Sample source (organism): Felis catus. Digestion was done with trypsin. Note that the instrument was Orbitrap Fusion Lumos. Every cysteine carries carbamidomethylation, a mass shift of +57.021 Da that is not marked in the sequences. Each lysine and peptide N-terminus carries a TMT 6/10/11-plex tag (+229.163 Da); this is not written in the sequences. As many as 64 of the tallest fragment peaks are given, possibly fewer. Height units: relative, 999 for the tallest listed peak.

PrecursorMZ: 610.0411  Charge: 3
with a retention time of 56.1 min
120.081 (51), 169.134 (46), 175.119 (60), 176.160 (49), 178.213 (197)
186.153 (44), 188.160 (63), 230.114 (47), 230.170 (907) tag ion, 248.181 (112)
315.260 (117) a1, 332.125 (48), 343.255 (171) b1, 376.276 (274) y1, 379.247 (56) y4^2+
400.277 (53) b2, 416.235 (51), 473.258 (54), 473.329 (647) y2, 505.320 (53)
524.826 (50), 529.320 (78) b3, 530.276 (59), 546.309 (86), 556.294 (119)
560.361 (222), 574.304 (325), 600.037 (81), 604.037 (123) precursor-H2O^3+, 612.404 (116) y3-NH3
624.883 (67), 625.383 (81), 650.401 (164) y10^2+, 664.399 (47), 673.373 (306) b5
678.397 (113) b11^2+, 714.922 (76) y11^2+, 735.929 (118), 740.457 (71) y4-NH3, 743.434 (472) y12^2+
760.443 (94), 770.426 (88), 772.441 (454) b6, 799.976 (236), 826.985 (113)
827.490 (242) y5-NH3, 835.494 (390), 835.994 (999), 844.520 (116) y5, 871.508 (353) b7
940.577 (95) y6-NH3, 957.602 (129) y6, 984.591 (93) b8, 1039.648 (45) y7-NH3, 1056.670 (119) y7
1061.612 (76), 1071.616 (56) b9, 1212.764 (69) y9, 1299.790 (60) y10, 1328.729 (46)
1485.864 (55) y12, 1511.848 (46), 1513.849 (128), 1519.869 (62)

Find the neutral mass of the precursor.
1827.101 Da, where the mass equals 3 times (m/z − 1.00728).

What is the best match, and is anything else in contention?
LGESGVVLSQRPK
Posterior probability: 99%
Competing matches: -

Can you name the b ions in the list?
b1, b2, b3, b5, b6, b7, b8, b9 and b11.

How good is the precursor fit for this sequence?
The calculated m/z comes out at 610.0401, for an error of +1.7 ppm.

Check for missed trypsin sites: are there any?
No.